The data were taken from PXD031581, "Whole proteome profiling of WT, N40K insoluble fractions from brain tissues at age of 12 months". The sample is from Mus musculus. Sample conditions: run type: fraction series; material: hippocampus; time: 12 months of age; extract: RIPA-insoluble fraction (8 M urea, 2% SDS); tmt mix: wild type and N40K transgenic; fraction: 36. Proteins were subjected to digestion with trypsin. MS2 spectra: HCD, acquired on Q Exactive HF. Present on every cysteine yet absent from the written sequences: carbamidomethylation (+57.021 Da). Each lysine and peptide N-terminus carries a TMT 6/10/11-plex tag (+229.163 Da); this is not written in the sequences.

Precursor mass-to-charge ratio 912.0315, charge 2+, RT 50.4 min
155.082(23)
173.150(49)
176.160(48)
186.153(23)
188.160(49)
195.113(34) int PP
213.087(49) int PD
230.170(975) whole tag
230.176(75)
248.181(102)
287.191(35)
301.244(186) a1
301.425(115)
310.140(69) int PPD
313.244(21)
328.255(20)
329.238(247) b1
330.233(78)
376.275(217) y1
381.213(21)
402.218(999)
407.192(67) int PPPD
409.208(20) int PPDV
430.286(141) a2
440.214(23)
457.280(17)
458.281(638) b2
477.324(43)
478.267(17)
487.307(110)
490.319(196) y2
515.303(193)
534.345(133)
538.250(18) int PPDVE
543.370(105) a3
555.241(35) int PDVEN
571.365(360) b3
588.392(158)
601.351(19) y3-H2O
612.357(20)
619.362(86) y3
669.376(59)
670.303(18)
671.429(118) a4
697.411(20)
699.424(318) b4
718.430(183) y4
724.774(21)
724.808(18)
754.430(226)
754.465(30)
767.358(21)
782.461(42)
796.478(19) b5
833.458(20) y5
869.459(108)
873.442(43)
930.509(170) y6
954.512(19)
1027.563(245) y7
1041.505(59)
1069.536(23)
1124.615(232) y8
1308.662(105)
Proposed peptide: VELQPPPDVENK, probability 90%
PTMs: only the fixed ones | Theoretical neutral mass: 1822.0242 Da | Matched intensity: 60% | Bonds covered: 11 of 11 | Protein: MAP7 domain-containing protein 2 (Map7d2, A2AG50) | Observed mass: 1822.048 Da